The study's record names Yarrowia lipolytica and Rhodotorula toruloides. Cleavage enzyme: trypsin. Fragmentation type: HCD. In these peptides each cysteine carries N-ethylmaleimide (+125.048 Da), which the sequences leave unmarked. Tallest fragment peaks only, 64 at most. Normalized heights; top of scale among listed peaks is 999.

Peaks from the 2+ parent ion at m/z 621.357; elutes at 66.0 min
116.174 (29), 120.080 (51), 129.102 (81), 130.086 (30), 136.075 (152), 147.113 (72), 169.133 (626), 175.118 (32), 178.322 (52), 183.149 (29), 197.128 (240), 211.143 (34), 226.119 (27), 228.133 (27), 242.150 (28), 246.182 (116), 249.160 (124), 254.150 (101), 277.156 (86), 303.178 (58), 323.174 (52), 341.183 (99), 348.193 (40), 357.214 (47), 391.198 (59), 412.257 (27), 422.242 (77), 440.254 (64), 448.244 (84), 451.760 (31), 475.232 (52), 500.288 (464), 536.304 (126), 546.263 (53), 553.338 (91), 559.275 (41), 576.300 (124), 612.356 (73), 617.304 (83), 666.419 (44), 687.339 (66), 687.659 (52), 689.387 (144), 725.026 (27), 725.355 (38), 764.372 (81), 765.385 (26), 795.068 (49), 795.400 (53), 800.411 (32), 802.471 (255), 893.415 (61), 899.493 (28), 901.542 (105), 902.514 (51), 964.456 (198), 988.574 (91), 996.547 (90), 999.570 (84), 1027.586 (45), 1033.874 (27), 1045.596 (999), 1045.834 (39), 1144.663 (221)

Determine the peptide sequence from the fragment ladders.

The precursor ion (m/z 621.357, charge 2+) has a neutral mass of 1240.699 Da.

y ions in order from the C-terminus, measured from water plus a proton (19.018):
y1 147.113: +128.095 = K
y2 246.182: +99.069 = V
y4 448.244: +202.062 = a gap that fits A + M, or D + S (order open)
y5 576.300: +128.056 = Q
y6 689.387: +113.087 = L/I
y7 802.471: +113.084 = L/I
y8 901.542: +99.071 = V
y9 988.574: +87.032 = S
y10 1045.596: +57.022 = G
y11 1144.663: +99.067 = V
Taking the last y ion from MH+ leaves 97.04 = P

Series: b; read from: N-terminus; start: a proton (1.007):
b2 197.128: +196.121 = a gap that fits P + V (order open)
b3 254.150: +57.022 = G
b4 341.183: +87.033 = S
b5 440.254: +99.071 = V
b6 553.338: +113.084 = L/I
b7 666.419: +113.081 = L/I
b(n) 996.547: +330.128 = unidentified residues
Last b ion to whole peptide (MH+, less water): 227.15 = a gap that fits A + R, or K + V (order open)

Together the steps give PVGSVLLQ<202.062>VK, with each open stretch written as its mass. Read L as L or I.

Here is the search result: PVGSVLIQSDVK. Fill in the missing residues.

The gap of 202.062 is SD, calculated 202.059.
The peptide's calculated mass is 1240.703 Da.

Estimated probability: 99%
Ions assigned: y1+ = 147.113, y2+ = 246.182, y4+ = 448.244, y5+ = 576.300, y6+ = 689.387, y7+ = 802.471, y8+ = 901.542, y9+ = 988.574, y10+ = 1045.596, y11+ = 1144.663, b2+ = 197.128, b3+ = 254.150, b4+ = 341.183, b5+ = 440.254, b6+ = 553.338, b7+ = 666.419, b10+ = 996.547, y1-H2O+ = 129.102, y1-NH3+ = 130.086, y5-NH3+ = 559.275, y10-H2O+ = 1027.586, b4-H2O+ = 323.174, b5-H2O+ = 422.242, a2+ = 169.133, a5+ = 412.257, precursor-H2O++ = 612.356, IQ internal = 242.150, GSVL internal = 357.214